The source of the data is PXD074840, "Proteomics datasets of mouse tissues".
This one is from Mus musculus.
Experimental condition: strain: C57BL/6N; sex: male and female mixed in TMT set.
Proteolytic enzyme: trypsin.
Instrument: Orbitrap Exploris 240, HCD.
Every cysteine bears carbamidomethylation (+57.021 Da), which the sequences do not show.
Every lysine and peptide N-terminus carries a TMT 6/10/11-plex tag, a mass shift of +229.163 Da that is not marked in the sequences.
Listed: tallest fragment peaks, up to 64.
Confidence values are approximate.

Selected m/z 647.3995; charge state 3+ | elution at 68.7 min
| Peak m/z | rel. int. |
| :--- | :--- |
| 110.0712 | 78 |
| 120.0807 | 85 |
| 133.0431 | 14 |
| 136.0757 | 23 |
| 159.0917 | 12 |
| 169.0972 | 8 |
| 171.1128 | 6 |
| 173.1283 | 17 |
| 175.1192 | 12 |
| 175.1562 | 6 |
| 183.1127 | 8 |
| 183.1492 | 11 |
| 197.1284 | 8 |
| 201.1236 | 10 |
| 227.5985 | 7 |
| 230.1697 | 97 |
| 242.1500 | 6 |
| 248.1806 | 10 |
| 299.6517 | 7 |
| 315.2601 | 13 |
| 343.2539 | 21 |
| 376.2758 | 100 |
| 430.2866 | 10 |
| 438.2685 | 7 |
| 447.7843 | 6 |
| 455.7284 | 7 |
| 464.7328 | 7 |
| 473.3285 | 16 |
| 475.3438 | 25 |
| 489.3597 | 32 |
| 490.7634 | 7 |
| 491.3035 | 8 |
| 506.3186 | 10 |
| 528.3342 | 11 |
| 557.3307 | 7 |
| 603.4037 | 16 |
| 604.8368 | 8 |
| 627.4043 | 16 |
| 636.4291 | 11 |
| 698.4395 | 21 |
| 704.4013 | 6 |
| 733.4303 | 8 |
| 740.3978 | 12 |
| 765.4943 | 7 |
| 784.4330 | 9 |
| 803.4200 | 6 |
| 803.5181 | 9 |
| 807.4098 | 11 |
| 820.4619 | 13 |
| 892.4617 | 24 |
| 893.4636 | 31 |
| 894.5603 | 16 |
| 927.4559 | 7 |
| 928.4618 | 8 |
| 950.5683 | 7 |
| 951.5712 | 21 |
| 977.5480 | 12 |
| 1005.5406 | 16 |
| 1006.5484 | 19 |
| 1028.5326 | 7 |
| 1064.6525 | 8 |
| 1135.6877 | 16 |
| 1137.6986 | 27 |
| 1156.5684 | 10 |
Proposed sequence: GLQVAPVLLSDELK [secure, 98%]
PTMs: only the fixed ones
Monoisotopic mass: 1939.1760 Da
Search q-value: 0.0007
Protein: Diphosphomevalonate decarboxylase (Mvd, Q99JF5)
Residues: 343-356
Protein's organism: Mus musculus
Marked peaks:
376.2758 → y1+
230.1697 → tag ion
489.3597 → y2+
698.4395 → b5+
894.5603 → b7+
627.4043 → b4+
820.4619 → y5+
528.3342 → b3+
733.4303 → y4+